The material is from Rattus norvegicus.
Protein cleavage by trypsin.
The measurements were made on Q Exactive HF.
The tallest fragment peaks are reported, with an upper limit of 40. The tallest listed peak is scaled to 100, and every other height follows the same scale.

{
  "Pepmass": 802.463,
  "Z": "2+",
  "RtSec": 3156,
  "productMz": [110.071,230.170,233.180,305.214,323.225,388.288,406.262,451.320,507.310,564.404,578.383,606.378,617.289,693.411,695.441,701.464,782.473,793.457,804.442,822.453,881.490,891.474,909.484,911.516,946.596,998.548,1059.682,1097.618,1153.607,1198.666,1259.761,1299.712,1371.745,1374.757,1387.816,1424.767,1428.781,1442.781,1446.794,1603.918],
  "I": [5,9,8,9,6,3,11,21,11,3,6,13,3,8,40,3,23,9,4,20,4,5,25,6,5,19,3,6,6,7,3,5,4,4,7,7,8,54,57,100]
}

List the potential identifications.
[TMTpro]-TTVSESPFK[TMTpro]
ID confidence: 99%

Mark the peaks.
451.320 y1 +K[TMTpro]
695.441 y3 +PF
782.473 y4 +S
911.516 y5 +E
998.548 y6 +S
1097.618 y7 +V
1198.666 y8 +T
406.262 b1 +[TMTpro]-T
507.310 b2 +T
606.378 b3 +V
693.411 b4 +S
822.453 b5 +E
909.484 b6 +S
1153.607 b8 +PF
804.442 b5-18
891.474 b6-18
578.383 a3
881.490 a6
793.457 precursor-18(2+)
1603.918 precursor
305.214 whole tag